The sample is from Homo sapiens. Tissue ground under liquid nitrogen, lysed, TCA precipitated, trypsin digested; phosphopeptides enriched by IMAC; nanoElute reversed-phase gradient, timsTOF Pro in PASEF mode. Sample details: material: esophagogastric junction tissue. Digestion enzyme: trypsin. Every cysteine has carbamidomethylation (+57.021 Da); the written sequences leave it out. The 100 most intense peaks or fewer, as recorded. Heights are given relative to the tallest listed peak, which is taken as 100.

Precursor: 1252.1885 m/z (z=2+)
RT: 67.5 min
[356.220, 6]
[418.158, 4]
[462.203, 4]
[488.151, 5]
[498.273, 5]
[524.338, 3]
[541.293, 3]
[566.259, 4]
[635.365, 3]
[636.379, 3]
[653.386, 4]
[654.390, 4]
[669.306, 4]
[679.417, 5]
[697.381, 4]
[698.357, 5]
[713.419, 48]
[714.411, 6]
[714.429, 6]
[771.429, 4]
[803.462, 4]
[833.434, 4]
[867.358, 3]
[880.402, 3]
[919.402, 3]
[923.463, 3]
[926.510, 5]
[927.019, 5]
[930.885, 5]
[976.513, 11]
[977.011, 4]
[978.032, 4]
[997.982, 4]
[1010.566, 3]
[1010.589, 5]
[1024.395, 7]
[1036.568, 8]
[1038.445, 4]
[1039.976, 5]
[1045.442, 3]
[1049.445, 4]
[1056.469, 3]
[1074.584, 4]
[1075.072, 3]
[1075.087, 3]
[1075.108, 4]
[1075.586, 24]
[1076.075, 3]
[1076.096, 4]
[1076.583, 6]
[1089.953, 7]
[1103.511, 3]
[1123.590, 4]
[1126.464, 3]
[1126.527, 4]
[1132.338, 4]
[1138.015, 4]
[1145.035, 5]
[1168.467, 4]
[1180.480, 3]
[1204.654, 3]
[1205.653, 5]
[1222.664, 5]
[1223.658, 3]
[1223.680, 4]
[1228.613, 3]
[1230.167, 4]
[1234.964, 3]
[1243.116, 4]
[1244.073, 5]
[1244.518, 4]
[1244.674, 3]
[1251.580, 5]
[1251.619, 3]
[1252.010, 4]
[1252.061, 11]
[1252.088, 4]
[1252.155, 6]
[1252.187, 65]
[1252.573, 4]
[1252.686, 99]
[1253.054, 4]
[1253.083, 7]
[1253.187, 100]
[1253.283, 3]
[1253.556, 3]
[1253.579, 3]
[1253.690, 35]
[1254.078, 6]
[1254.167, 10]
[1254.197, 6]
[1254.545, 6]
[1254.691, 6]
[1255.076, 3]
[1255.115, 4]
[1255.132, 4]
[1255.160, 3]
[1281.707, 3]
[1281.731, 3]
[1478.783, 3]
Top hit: IEIPVTPTGQSVPSSPSIPGTPTLK
Conf.: 90%
Lower-ranked matches: none close
Elemental formula: C112H187N27O37
Precursor error: +1.7 ppm
Intensity explained: 49%
Annotation: b3 (356.22) | b6 (653.39) | y7 (713.42) | y20 2+ (976.51) | y20 2+ isotope (977.01) | y10 (1010.59) | b10 (1036.57) | y22 2+ (1074.58) | y22 2+ isotope (1075.09) | b11 (1123.59) | b12-H2O (1204.65) | b12-NH3 (1205.65) | b12 (1222.66) | b12 isotope (1223.66) | prec 2+ (1252.19) | prec 2+ isotope (1252.69) | prec 2+ 2nd isotope (1253.19) | y13 (1281.71)